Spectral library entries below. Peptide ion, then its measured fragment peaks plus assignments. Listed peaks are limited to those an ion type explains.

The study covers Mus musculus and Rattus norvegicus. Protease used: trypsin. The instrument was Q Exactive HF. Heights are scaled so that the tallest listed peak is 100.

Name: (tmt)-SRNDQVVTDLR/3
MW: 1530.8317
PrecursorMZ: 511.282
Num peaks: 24
112.09 7 immonium R-NH3
158.09 13 y1-NH3
175.12 43 y1
183.11 6 int. VT-H2O
201.12 7 int. VT
217.08 3 int. TD
230.17 58 intact tag
237.15 6 b2(2+)
271.17 12 y2-NH3
288.20 100 y2
294.18 3 b3(2+)
351.69 58 b4(2+)
415.72 16 b5(2+)
456.27 7 b2-NH3
465.25 6 b6(2+)
514.78 8 b7(2+)
565.31 3 b8(2+)
603.34 8 y5
613.82 3 b9-H2O(2+)
622.82 68 b9(2+)
685.34 11 b4-NH3
702.42 3 y6
813.40 3 b5-NH3
830.47 8 y7
Confidence: very strong, 99%